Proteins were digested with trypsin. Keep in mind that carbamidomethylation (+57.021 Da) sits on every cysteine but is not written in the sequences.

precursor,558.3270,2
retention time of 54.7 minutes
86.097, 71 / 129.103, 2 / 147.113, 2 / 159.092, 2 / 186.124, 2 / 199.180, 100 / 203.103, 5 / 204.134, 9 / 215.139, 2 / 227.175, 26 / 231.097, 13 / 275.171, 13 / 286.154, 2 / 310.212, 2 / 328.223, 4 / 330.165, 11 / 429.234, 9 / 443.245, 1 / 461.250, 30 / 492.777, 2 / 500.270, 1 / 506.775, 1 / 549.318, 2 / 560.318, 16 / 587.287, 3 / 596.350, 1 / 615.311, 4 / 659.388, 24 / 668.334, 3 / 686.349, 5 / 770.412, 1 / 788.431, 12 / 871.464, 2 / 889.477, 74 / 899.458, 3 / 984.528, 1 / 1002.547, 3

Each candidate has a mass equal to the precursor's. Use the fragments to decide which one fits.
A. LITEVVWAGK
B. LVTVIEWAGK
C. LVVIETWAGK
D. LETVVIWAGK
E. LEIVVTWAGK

Answer: A

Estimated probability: 0.99
Interpreted peaks:
* 199.180 = a2
* 889.477 = y8
* 86.097 = Imm-L/I
* 461.250 = y4
* 227.175 = b2
* 659.388 = y6
* 560.318 = y5
* 275.171 = y3
* 231.097 = int TE
* 788.431 = y7
* 330.165 = int TEV
* 204.134 = y2
* 429.234 = int TEVV
* 203.103 = int TE-CO
* 328.223 = b3
* 129.103 = y1-H2O
* 492.777 = y9-H2O²⁺
* 549.318 = p-H2O²⁺
* 147.113 = y1
* 310.212 = b3-H2O
* 286.154 = int VW
* 186.124 = y2-H2O
* 871.464 = y8-H2O
* 215.139 = int IT
* 159.092 = Imm-W
* 770.412 = y7-H2O